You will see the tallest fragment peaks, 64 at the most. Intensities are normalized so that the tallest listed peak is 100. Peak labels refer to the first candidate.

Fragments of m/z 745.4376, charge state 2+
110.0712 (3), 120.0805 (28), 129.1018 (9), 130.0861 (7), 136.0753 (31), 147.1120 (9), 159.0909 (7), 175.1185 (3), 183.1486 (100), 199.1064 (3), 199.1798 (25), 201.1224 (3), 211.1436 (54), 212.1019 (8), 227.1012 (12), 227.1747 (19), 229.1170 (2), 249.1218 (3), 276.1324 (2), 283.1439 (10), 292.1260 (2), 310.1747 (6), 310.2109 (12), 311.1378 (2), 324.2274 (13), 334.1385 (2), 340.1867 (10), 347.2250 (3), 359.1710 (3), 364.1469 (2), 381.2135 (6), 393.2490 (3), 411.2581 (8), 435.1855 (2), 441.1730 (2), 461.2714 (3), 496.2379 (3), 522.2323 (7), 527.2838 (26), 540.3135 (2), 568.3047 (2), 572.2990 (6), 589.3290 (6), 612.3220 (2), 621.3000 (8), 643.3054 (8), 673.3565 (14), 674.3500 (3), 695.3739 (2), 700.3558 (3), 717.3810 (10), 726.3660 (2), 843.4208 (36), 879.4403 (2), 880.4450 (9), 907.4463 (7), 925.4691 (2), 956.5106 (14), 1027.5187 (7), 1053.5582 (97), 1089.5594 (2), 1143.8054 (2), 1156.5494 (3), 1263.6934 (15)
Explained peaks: 147.1120 (y1 +K); 310.1747 (y2 +Y); 381.2135 (y3 +A); 496.2379 (y4 +D); 643.3054 (y5 +F); 843.4208 (y7 +VT); 956.5106 (y8 +L); 1053.5582 (y9 +P); 527.2838 (y9 2+); 1263.6934 (y11 +PI); 227.1747 (b2 +LL); 324.2274 (b3 +P); 129.1018 (y1-H2O); 130.0861 (y1-NH3); 199.1798 (a2); 183.1486 (internal LP-CO); 201.1224 (internal VT); 211.1436 (internal LP); 249.1218 (internal TF); 310.2109 (internal PLV); 334.1385 (internal FDA); 364.1469 (internal TFD); 411.2581 (internal PLVT); 435.1855 (internal TFDA); 461.2714 (internal LVTF); 673.3565 (internal PLVTFD); 120.0805 (immonium F); 136.0753 (immonium Y)
First choice: LLPIPLVTFDAYK
Certainty: 0.99
Mods: none
Monoisotopic mass: 1488.8592 Da
Precursor error: +1.0 ppm
Explained intensity: 78%
Bond coverage: 10 of 12
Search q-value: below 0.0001
Taxon: Mytilus edulis
Residues the ladder does not order: V7-T8

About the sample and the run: Sampled organism(s): Mytilus edulis. The study tests how isolated mitochondria of the blue mussel respond to acute hypoxia-reoxygenation stress (10 min anoxia then 15 min reoxygenation) compared with normoxic controls. Enriched mitochondrial phosphoproteins were analysed by label-free LC-MS/MS in five biological replicates per condition. Recorded for this sample: material: digestive gland mitochondria; extract: phosphoprotein enrichment; treatment: normoxic control. Proteolysis was carried out with trypsin. What were the spectra measured on? Q Exactive.